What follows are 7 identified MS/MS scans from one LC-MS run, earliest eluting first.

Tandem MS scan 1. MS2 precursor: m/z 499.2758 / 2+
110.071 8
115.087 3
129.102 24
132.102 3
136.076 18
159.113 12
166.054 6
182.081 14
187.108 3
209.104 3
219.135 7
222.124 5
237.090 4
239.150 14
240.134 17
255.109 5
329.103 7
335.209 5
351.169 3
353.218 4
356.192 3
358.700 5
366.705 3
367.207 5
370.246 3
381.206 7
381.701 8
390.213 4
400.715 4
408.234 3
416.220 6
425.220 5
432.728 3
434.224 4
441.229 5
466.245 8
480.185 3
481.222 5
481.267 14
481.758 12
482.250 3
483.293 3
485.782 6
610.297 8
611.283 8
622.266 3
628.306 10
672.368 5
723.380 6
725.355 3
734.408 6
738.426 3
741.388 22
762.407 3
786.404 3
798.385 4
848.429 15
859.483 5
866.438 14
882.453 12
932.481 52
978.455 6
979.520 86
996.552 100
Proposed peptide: QKIQSGHSL
Confidence in the match: secure, 99%
Precursor mass error: +1.8 ppm
Bonds covered: 5 of 8
Source protein: Ubiquitin-like modifier-activating enzyme 6 (UBA6, A0AVT1)
Ion assignments: 110.071 -> immonium H, 132.102 -> y1, 219.135 -> y2, 239.150 -> b2-18, 240.134 -> b2-17, 353.218 -> b3-17, 356.192 -> y3, 370.246 -> b3, 381.206 -> b7-18^2+, 381.701 -> b7-17^2+, 390.213 -> b7^2+, 425.220 -> b8-17^2+, 610.297 -> y6-18, 611.283 -> y6-17, 628.306 -> y6, 723.380 -> y7-18, 741.388 -> y7, 848.429 -> b8-18, 866.438 -> b8

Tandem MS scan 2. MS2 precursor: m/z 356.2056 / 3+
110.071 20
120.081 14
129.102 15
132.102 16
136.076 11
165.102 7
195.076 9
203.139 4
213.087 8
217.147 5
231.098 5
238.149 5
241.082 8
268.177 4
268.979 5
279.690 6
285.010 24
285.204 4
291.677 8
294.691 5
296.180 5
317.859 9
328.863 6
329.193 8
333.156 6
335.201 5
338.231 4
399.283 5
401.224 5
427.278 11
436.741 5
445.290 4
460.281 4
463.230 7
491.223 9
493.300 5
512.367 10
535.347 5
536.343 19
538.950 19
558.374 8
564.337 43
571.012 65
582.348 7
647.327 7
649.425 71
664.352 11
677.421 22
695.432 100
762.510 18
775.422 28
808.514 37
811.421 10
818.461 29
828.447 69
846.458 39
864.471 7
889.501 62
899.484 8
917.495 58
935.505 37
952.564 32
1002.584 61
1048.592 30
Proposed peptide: EELHRKAAL
Confidence in the match: secure, 99%
Precursor mass error: +1.8 ppm
Bonds covered: 5 of 8
Source protein: Heme oxygenase 1 (HMOX1, P09601)
Ion assignments: 110.071 -> immonium H, 132.102 -> y1, 203.139 -> y2, 231.098 -> a2, 241.082 -> b2-18, 279.690 -> y5^2+, 427.278 -> int. RKAA, 460.281 -> y8-18^2+, 491.223 -> b4-18, 493.300 -> int. HRKA, 535.347 -> int. LHRK, 558.374 -> y5, 647.327 -> b5-18, 695.432 -> y6, 775.422 -> b6-18, 808.514 -> y7, 846.458 -> b7-18, 864.471 -> b7, 917.495 -> b8-18, 935.505 -> b8

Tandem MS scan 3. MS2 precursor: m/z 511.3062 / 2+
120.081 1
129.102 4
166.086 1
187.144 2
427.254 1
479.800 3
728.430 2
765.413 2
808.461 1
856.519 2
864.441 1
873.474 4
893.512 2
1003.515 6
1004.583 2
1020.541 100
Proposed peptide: KKIAASEKF
Confidence in the match: probable, 90%
Precursor mass error: +1.0 ppm
Bonds covered: 4 of 8
Source protein: Acyloxyacyl hydrolase (AOAH, P28039)
Ion assignments: 120.081 -> immonium F, 166.086 -> y1, 728.430 -> b7, 765.413 -> y7, 856.519 -> b8, 893.512 -> y8

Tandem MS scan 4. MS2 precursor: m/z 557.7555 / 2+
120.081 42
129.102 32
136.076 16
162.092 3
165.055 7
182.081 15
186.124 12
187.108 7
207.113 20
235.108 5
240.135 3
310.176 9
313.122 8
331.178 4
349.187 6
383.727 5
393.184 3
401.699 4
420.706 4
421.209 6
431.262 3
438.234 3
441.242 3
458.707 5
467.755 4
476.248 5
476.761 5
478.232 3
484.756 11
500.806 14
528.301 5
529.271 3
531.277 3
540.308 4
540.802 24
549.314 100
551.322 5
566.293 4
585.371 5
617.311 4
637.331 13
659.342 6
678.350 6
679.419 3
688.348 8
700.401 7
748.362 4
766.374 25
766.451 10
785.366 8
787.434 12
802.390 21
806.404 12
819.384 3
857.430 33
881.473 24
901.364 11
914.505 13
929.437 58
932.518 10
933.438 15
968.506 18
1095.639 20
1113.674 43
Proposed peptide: KKNDMANMY
Confidence in the match: probable, 90%
Precursor mass error: +1.6 ppm
Bonds covered: 4 of 8
Source protein: Cullin-2 (CUL2, Q13617)
Ion assignments: 136.076 -> immonium Y, 182.081 -> y1, 313.122 -> y2, 393.184 -> b7-17^2+, 401.699 -> b7^2+, 458.707 -> b8-17^2+, 617.311 -> b5, 688.348 -> b6, 785.366 -> b7-17, 802.390 -> b7, 933.438 -> b8
Probable second peptide in the scan: FSDSKIQKY/2 at m/z 558.29, with 235.108 -> b2, 310.176 -> y2, 438.234 -> y3, 551.322 -> y4, 678.350 -> b6, 679.419 -> y5, 766.451 -> y6, 806.404 -> b7, 881.473 -> y7, 968.506 -> y8

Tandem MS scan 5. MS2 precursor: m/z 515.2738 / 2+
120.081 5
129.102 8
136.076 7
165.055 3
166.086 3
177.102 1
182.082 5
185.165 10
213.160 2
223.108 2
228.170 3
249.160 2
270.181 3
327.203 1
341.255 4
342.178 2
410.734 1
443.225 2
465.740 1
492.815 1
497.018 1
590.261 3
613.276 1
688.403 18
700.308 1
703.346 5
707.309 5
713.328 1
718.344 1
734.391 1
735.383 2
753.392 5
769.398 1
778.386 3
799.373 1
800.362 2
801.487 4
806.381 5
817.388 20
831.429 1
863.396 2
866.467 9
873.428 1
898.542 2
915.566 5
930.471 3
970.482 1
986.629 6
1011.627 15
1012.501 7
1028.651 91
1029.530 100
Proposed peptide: VLNLM(ox)THSV
Confidence in the match: probable, 90%
Precursor mass error: +0.6 ppm
Bonds covered: 6 of 8
Source protein: Cystic fibrosis transmembrane conductance regulator (CFTR, P13569)
Ion assignments: 185.165 -> a2, 213.160 -> b2, 327.203 -> b3, 342.178 -> y3, 443.225 -> y4, 465.740 -> y8^2+, 590.261 -> y5, 703.346 -> y6, 753.392 -> y7-64, 799.373 -> y7-18, 800.362 -> y7-17, 817.388 -> y7, 930.471 -> y8

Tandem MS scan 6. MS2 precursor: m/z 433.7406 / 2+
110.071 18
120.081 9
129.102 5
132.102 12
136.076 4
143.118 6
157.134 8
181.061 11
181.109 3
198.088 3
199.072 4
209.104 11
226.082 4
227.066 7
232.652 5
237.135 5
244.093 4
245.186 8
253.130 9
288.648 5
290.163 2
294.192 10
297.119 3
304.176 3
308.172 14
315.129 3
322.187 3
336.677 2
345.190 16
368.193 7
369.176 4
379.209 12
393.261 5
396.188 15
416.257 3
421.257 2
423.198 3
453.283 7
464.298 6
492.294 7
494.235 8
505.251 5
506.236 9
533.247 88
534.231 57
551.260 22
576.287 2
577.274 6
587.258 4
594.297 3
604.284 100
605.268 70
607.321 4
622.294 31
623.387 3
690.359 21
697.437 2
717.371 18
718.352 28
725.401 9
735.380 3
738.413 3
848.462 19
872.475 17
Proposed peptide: QDAVHAIL
Confidence in the match: secure, 99%
Precursor mass error: +1.0 ppm
Bonds covered: 7 of 7
Source protein: Uncharacterized protein C3orf38 (C3orf38, Q5JPI3)
Ion assignments: 110.071 -> immonium H, 132.102 -> y1, 181.109 -> int. HA-28, 209.104 -> int. HA, 226.082 -> b2-18, 227.066 -> b2-17, 237.135 -> int. VH, 244.093 -> b2, 245.186 -> y2, 297.119 -> b3-18, 308.172 -> int. AVH, 315.129 -> b3, 322.187 -> int. HAI, 368.193 -> b7^2+, 379.209 -> int. AVHA, 396.188 -> b4-18, 421.257 -> int. VHAI, 423.198 -> int. DAVH, 453.283 -> y4, 533.247 -> b5-18, 534.231 -> b5-17, 551.260 -> b5, 594.297 -> a6, 604.284 -> b6-18, 605.268 -> b6-17, 622.294 -> b6, 623.387 -> y6, 717.371 -> b7-18, 718.352 -> b7-17, 735.380 -> b7, 738.413 -> y7

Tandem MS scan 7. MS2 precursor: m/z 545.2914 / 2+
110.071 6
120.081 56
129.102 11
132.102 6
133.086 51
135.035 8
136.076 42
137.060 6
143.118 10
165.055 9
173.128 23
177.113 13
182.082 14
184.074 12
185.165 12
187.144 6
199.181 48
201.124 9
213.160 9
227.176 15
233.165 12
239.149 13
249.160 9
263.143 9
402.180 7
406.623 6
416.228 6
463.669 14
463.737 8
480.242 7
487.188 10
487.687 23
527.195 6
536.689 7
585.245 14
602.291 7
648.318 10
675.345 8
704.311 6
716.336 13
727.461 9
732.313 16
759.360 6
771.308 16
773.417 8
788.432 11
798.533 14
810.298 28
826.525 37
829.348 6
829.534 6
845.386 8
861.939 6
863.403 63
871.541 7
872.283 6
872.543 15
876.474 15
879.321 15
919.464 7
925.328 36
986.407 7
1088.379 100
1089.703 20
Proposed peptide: LLFNDAHFL
Confidence in the match: secure, 99%
Precursor mass error: +2.5 ppm
Bonds covered: 5 of 8
Source protein: Tetratricopeptide repeat protein 38 (TTC38, Q5R3I4)
Ion assignments: 110.071 -> immonium H, 120.081 -> immonium F, 132.102 -> y1, 199.181 -> a2, 227.176 -> b2, 416.228 -> y3, 602.291 -> y5, 716.336 -> y6, 845.386 -> y7-18, 863.403 -> y7

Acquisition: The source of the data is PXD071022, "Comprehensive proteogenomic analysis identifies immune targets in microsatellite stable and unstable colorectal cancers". The sample was prepared from Homo sapiens. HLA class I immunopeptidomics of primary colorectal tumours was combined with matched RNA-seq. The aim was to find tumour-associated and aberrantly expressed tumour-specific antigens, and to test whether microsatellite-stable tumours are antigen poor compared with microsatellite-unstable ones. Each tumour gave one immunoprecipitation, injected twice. Sample details: material: primary tumor tissue (colon); clinical group: colorectal adenocarcinoma; extract: HLA class I peptides (W6/32 immunoprecipitation). The samples were not digested with a protease. Acquisition was done on Orbitrap Ascend.